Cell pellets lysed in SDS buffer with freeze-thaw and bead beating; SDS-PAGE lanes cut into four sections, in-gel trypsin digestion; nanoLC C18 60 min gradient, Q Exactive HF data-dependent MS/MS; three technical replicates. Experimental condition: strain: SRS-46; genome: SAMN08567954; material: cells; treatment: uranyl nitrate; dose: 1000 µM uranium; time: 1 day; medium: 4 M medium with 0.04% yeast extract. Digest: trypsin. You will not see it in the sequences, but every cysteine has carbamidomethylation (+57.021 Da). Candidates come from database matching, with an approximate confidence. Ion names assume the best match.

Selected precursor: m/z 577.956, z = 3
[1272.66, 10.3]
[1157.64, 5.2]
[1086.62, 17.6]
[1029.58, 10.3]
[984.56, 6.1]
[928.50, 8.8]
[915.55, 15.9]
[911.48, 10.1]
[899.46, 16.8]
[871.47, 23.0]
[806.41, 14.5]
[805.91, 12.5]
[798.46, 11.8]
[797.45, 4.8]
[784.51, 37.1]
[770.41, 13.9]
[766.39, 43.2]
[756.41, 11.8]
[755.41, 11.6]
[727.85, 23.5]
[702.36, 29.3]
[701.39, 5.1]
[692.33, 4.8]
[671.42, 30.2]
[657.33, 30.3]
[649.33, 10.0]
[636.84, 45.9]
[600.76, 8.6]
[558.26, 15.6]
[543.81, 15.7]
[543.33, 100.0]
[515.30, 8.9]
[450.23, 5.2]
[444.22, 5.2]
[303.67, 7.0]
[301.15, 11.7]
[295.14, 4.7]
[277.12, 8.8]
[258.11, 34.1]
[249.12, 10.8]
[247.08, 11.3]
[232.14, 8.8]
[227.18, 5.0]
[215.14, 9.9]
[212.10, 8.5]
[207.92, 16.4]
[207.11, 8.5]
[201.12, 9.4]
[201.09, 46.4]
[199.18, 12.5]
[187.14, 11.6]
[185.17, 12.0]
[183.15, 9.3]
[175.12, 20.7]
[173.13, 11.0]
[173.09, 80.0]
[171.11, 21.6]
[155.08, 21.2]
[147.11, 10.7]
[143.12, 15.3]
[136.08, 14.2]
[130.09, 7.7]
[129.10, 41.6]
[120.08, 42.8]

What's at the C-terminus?
Arginine, R.

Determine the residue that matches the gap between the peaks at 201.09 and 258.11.
Spacing 57.02 -> glycine (G), residue mass 57.02.

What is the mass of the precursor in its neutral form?
In daltons, 1730.846, from (m/z − 1.00728) × 3.

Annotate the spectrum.
173.09 a2, 173.13 LS-CO internal, 175.12 y1, 201.09 b2, 201.12 LS internal, 247.08 MD internal, 258.11 b3, 515.30 y9^2+, 543.33 y5, 543.81 y10^2+, 636.84 y12^2+, 671.42 y6, 702.36 y13^2+, 766.39 y15^2+, 784.51 y7, 1029.58 y9, 1086.62 y10, 1157.64 y11

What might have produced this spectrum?
AEGAMDAGNMLKPALSR
Certainty: confident, 99%

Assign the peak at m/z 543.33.
The peak at m/z 543.33 comes from y5, that is, the last 5 residues (PALSR), charge 1+.